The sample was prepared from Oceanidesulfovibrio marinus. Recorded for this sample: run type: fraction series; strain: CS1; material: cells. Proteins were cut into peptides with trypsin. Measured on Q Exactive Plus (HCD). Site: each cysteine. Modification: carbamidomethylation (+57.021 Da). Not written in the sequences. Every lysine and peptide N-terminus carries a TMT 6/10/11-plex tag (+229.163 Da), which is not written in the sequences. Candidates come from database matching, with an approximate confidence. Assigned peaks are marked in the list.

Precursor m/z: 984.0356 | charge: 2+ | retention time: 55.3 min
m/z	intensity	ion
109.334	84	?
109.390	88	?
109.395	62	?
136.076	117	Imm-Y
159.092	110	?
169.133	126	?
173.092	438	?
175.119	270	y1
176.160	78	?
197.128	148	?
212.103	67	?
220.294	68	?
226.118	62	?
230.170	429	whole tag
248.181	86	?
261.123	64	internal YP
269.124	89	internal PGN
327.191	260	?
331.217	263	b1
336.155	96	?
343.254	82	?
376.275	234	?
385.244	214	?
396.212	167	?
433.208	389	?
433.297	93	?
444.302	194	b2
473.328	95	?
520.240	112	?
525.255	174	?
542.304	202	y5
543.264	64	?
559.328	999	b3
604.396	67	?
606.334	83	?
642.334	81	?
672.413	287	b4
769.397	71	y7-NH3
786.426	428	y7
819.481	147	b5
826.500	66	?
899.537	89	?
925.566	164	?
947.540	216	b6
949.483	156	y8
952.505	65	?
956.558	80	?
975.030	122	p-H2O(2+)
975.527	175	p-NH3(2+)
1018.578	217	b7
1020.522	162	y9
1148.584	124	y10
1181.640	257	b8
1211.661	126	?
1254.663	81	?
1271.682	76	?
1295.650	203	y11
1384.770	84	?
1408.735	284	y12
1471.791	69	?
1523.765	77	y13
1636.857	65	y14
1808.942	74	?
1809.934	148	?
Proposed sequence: TLDIFQAYPFPGNVR [99%]
Modifications: only the fixed ones
Elemental formula: C90[13C]4H140N21[15N]O24
Observed mass: 1966.057 Da